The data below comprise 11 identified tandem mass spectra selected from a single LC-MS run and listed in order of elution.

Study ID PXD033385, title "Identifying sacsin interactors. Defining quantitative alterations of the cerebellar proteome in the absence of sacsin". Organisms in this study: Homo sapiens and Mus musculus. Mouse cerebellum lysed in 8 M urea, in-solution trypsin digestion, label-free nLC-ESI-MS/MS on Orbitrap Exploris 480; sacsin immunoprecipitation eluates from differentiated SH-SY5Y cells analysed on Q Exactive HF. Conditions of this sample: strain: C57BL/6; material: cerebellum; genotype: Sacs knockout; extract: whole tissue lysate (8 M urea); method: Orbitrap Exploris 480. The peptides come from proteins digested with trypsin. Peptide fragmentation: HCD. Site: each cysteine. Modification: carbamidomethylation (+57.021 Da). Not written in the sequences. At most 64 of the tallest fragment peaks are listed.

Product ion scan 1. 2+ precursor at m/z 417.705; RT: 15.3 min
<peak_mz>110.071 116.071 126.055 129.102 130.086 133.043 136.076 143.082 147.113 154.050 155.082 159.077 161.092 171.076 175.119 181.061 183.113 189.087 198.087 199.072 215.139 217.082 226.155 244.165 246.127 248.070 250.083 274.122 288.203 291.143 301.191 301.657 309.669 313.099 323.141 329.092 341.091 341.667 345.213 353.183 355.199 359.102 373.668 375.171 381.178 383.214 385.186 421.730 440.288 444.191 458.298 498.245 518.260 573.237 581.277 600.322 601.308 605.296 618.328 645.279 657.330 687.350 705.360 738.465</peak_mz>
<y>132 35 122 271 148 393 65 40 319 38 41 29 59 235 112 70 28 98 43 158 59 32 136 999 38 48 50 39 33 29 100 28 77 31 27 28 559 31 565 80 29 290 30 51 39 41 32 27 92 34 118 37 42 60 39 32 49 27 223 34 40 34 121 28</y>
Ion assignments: 147.113 -> y1 +K | 244.165 -> y2 +P | 345.213 -> y3 +T | 458.298 -> y4 +L | 618.328 -> y5 +C | 309.669 -> y5++ | 705.360 -> y6 +S | 353.183 -> y6++ | 217.082 -> b2 +ES | 129.102 -> y1-H2O | 130.086 -> y1-NH3 | 226.155 -> y2-H2O | 440.288 -> y4-H2O | 600.322 -> y5-H2O | 687.350 -> y6-H2O | 199.072 -> b2-H2O | 359.102 -> b3-H2O | 573.237 -> b5-H2O | 189.087 -> a2 | 215.139 -> internal-LT | 246.127 -> internal-CL-CO | 248.070 -> internal-SC | 274.122 -> internal-CL | 375.171 -> internal-CLT | 133.043 -> immonium C(cam)
Top candidate: ESCLTPK (prob. 0.99)
Matched intensity: 64% | Order not shown by the fragments: none

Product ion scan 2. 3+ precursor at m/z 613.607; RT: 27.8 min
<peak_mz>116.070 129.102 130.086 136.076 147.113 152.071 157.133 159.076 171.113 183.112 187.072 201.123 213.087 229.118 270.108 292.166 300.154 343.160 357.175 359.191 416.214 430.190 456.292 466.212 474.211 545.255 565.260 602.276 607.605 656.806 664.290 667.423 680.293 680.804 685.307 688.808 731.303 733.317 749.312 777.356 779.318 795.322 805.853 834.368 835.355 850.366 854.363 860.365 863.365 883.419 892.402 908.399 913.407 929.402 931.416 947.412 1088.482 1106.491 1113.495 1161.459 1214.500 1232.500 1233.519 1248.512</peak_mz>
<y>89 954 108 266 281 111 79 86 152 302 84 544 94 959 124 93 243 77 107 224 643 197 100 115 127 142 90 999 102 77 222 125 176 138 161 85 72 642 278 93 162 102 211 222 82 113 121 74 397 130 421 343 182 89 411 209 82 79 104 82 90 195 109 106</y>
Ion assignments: 147.113 -> y1 +K | 359.191 -> y3 +PD | 416.214 -> y4 +G | 545.255 -> y5 +E | 602.276 -> y6 +G | 749.312 -> y7 +M[Oxidation] | 850.366 -> y8 +T | 947.412 -> y9 +P | 474.211 -> y9++ | 1248.512 -> y12 +ADD | 688.808 -> y13++ +K | 805.853 -> y15++ +AY | 863.365 -> y16++ +D | 229.118 -> b2 +LD | 300.154 -> b3 +A | 892.402 -> b8 | 129.102 -> y1-H2O | 130.086 -> y1-NH3 | 731.303 -> y7-H2O | 883.419 -> y9-CH4SO | 929.402 -> y9-H2O | 656.806 -> y13-CH4SO++ | 680.293 -> y13-NH3++ | 854.363 -> y16-H2O++ | 201.123 -> a2 | 607.605 -> prec-H2O+++ | 159.076 -> internal-DA-CO | 187.072 -> internal-DA | 213.087 -> internal-DP | 270.108 -> internal-GPD | 292.166 -> internal-YK | 430.190 -> internal-KADD | 136.076 -> immonium Y
Top candidate: LDAYKADDPTM[Oxidation]GEGPDK (prob. 0.99)
Matched intensity: 64% | Order not shown by the fragments: A6-D8, P15-D16

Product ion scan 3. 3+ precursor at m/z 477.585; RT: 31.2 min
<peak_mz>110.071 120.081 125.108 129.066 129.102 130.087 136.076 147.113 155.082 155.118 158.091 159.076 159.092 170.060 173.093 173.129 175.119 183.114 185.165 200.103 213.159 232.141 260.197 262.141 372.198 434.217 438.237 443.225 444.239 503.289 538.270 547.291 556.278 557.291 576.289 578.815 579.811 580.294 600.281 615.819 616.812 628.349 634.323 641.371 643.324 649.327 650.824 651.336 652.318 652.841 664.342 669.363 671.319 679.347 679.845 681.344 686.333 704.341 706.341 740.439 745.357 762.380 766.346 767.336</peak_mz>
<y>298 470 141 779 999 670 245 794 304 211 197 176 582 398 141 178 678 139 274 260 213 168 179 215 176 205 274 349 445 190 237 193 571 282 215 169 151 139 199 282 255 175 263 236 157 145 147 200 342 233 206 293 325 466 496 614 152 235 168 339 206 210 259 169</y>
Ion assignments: 147.113 -> y1 +K | 260.197 -> y2 +L | 634.323 -> y5 +MQD | 762.380 -> y6 +Q | 438.237 -> y7++ +L | 158.091 -> b3++ +SRA | 372.198 -> b4 +G | 556.278 -> b6 +PS | 669.363 -> b7 +L | 129.102 -> y1-H2O | 130.087 -> y1-NH3 | 745.357 -> y6-NH3 | 538.270 -> b6-H2O | 641.371 -> a7
Top candidate: SRAGPSLQMQDLK (prob. 0.99)
Matched intensity: 28% | Order not shown by the fragments: S1-A3, P5-S6, M9-D11

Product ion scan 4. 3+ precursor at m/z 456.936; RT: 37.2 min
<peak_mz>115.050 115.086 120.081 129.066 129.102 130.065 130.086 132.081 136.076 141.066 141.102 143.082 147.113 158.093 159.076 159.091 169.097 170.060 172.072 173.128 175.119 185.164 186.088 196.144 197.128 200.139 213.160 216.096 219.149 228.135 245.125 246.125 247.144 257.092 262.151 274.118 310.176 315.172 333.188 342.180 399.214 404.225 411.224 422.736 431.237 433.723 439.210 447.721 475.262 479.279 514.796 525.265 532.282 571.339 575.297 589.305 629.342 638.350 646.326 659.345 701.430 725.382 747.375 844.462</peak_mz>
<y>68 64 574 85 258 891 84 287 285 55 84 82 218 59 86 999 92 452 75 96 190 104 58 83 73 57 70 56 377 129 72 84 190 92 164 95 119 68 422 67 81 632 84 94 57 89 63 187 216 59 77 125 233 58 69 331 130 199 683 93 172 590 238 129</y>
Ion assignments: 175.119 -> y1 +R | 659.345 -> y6 | 844.462 -> y8 +GK | 422.736 -> y8++ | 479.279 -> y9++ +I | 514.796 -> y10++ +A | 571.339 -> y11++ +L | 228.135 -> b2 +LN | 158.093 -> y1-NH3 | 200.139 -> a2
Top candidate: LNLAIGKGDQALR (prob. 0.90)
Matched intensity: 8% | Order not shown by the fragments: L1-N2, G6-K7, G8-L12
Likely co-fragmented peptide: VFTSWTGGGAAASR/3 at m/z 456.56, with 247.144 -> b2 | 262.151 -> y2 | 333.188 -> y3 | 404.225 -> y4 | 475.262 -> y5 | 532.282 -> y6 | 589.305 -> y7 | 646.326 -> y8 | 747.375 -> y9

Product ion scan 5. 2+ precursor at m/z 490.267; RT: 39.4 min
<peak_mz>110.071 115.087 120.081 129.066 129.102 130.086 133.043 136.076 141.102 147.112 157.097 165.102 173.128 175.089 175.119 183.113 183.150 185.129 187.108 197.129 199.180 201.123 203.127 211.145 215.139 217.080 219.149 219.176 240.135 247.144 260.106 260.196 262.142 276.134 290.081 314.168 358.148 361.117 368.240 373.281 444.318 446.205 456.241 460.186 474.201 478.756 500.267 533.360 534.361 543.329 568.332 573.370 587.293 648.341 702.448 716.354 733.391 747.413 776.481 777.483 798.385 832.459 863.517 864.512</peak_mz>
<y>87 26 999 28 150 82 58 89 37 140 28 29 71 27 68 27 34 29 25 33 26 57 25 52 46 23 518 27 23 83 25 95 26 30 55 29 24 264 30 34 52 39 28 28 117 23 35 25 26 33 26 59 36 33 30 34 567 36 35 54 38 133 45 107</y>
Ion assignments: 147.112 -> y1 +K | 260.196 -> y2 +L | 373.281 -> y3 +I | 444.318 -> y4 +A | 733.391 -> y6 +CE | 832.459 -> y7 +V | 247.144 -> b2 +FV | 129.102 -> y1-H2O | 130.086 -> y1-NH3 | 219.149 -> a2 | 185.129 -> internal-AI | 260.106 -> internal-VC | 290.081 -> internal-CE | 314.168 -> internal-EAI | 361.117 -> internal-CEA | 460.186 -> internal-VCEA | 474.201 -> internal-CEAI | 120.081 -> immonium F | 133.043 -> immonium C(cam)
Top candidate: FVCEAILK (prob. 0.99)
Matched intensity: 67% | Order not shown by the fragments: C3-E4

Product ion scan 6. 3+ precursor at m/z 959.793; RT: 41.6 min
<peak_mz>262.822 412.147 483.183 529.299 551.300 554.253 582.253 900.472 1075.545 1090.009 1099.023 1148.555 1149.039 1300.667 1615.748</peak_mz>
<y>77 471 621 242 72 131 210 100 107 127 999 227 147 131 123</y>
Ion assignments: 529.299 -> y5 | 1075.545 -> y10 | 1300.667 -> y13 +GPA | 1615.748 -> y16 +GEE | 1099.023 -> y22++ | 1148.555 -> y23++ +V | 412.147 -> b4 | 483.183 -> b5 +A | 582.253 -> b6 +V | 1090.009 -> y22-H2O++ | 554.253 -> a6
Top candidate: [Gln->pyro-Glu]-QENGAVVPLQAGDGEEGPAPQPHSPPSTK (prob. 0.90)
Matched intensity: 90% | Order not shown by the fragments: Q1-G4, P8-D13, G14-E16, G17-A19, P20-S24, P25-K29

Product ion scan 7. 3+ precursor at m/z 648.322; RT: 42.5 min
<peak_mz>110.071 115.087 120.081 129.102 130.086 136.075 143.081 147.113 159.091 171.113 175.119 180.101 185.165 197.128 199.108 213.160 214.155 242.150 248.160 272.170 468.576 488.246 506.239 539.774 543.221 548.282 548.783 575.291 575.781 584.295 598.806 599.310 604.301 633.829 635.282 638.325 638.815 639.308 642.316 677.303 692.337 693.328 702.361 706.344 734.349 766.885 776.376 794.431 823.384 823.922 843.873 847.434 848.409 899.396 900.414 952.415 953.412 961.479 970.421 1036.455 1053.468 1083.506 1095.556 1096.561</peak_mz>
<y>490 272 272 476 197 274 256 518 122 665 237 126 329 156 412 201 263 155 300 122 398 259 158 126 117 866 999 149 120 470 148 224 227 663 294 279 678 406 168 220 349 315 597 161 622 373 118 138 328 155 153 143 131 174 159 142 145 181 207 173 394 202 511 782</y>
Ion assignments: 175.119 -> y1 +R | 272.170 -> y2 +P | 584.295 -> y9++ | 633.829 -> y10++ +V | 702.361 -> y11++ +H | 766.885 -> y12++ +E | 677.303 -> b5 | 776.376 -> b6 +V | 575.291 -> y9-H2O++ | 575.781 -> y9-NH3++ | 642.316 -> prec-H2O+++ | 110.071 -> immonium H | 159.091 -> immonium W
Top candidate: [Gln->pyro-Glu]-QWLEHVQQEEQPRPR (prob. 0.90)
Matched intensity: 20% | Order not shown by the fragments: Q1-L3, Q7-R13

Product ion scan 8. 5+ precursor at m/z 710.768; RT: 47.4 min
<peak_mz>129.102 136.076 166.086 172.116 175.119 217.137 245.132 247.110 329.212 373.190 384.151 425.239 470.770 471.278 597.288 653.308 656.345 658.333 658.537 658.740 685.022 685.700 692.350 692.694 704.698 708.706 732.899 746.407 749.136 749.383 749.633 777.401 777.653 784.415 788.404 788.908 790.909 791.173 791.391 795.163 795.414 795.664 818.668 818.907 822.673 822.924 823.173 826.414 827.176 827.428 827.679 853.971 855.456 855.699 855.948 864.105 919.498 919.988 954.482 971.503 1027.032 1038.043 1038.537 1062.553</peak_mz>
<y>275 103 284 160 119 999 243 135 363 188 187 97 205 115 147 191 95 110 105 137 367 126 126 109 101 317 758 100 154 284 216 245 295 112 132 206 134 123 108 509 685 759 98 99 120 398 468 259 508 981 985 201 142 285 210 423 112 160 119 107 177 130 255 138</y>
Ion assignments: 175.119 -> y1 +R | 329.212 -> y5++ | 470.770 -> y8++ +PAD | 732.899 -> y13++ | 853.971 -> y15++ +NK | 919.498 -> y16++ +M | 1027.032 -> y18++ +SQ | 685.022 -> y18+++ | 1062.553 -> y19++ +A | 708.706 -> y19+++ | 746.407 -> y20+++ +L | 784.415 -> y21+++ +N | 245.132 -> b2 +ML | 373.190 -> b3 +Q | 971.503 -> b8 | 749.383 -> b13++ | 954.482 -> b8-NH3 | 217.137 -> a2
Top candidate: MLQALEREPMNLASQMNKPGIQEPADKPTRR (prob. 0.90)
Matched intensity: 30% | Order not shown by the fragments: M1-L2, A4-E8, P9-M10, S14-Q15, N17-K18, P19-E23, P24-D26, K27-R30

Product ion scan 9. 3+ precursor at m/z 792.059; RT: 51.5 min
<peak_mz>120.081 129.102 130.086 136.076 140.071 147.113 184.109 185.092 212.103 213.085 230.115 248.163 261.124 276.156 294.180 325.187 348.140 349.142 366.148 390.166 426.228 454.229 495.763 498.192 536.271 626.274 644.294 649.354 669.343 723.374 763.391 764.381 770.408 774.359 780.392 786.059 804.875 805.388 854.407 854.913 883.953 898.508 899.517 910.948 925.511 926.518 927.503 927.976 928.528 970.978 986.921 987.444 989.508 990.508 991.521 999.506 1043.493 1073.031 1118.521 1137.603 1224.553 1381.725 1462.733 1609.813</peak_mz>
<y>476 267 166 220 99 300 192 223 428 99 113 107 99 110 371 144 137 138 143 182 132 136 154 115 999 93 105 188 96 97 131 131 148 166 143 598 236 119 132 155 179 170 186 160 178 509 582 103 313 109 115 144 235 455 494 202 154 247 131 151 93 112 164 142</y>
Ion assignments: 147.113 -> y1 +K | 276.156 -> y2 +E | 536.271 -> y4 +PY | 649.354 -> y5 +I | 325.187 -> y5++ | 883.953 -> y15++ | 970.978 -> y17++ +SS | 999.506 -> y18++ +G | 1073.031 -> y19++ +F | 230.115 -> b2 +QT | 129.102 -> y1-H2O | 130.086 -> y1-NH3 | 990.508 -> y18-H2O++ | 212.103 -> b2-H2O | 213.085 -> b2-NH3 | 804.875 -> b15-H2O++ | 854.407 -> b16-H2O++ | 854.913 -> b16-NH3++ | 910.948 -> b17-H2O++ | 786.059 -> prec-H2O+++ | 261.124 -> internal-PY | 390.166 -> internal-PYE | 120.081 -> immonium F | 136.076 -> immonium Y
Top candidate: QTFGSSGADRQYLNTVIPYEK (prob. 0.90)
Matched intensity: 47% | Order not shown by the fragments: Q1-T2, G7-V16, P18-Y19

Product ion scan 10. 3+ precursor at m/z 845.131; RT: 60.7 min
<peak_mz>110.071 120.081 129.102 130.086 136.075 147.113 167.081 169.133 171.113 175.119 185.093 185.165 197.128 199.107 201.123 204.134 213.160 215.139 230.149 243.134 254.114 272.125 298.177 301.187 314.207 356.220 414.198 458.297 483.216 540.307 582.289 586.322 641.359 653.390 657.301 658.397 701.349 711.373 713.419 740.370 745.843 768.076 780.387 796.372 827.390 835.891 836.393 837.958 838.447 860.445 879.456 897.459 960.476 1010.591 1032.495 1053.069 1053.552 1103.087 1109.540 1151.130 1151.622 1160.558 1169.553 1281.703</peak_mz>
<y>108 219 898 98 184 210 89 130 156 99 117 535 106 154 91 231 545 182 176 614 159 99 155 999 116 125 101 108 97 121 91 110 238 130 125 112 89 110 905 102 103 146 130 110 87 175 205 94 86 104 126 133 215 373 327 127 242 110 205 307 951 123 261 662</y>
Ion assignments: 147.113 -> y1 +K | 458.297 -> y4 +PTL | 713.419 -> y7 +PGT | 1010.591 -> y10 +PSI | 1281.703 -> y13 +PSS | 641.359 -> y13++ | 243.134 -> b2 +IE | 356.220 -> b3 +I | 653.390 -> b6 +PVT | 129.102 -> y1-H2O | 130.086 -> y1-NH3 | 540.307 -> y11-H2O++ | 215.139 -> a2 | 254.114 -> internal-PSS-H2O | 272.125 -> internal-PSS | 298.177 -> internal-PVT | 414.198 -> internal-PTSQ
Top candidate: IEIPVTPTSQSVPSSPSIPGTPTLK (prob. 0.90)
Matched intensity: 36% | Order not shown by the fragments: I1-E2, P4-T6, P7-V12, P13-S15, P16-I18, P19-T21, P22-L24

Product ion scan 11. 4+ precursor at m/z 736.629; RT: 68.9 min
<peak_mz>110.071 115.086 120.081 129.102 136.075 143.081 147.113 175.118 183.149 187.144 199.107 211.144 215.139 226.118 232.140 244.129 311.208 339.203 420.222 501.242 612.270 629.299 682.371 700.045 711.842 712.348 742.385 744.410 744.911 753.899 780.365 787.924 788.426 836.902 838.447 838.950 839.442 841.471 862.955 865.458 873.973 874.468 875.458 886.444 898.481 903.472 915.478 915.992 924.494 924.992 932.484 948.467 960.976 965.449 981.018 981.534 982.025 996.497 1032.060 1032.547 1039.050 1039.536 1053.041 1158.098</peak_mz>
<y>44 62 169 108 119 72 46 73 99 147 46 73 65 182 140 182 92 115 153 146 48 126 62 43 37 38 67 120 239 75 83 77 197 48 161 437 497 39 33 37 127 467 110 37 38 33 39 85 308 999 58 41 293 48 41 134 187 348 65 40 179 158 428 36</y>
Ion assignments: 175.118 -> y1 +R | 232.140 -> y2 +G | 501.242 -> y5 +GPD | 629.299 -> y6 +Q | 742.385 -> y7 +L | 839.442 -> y8 +P | 420.222 -> y8++ | 965.449 -> b8 | 838.950 -> b14++ | 903.472 -> b15++ +E | 960.976 -> b16++ +D | 996.497 -> b17++ +A | 1053.041 -> b18++ +L | 1158.098 -> b20++ +PL | 612.270 -> y6-NH3 | 873.973 -> y16-H2O++ | 924.494 -> y17-H2O++ | 981.018 -> y18-H2O++ | 981.534 -> y18-NH3++ | 183.149 -> internal-LP-CO | 187.144 -> internal-LT-CO | 211.144 -> internal-LP | 215.139 -> internal-LT | 339.203 -> internal-PLQ | 120.081 -> immonium F
Top candidate: LRSFSMQDLTLIRDEDALPLQGPDGR (prob. 0.90)
Matched intensity: 47% | Order not shown by the fragments: L1-D8, L9-D14, G22-D24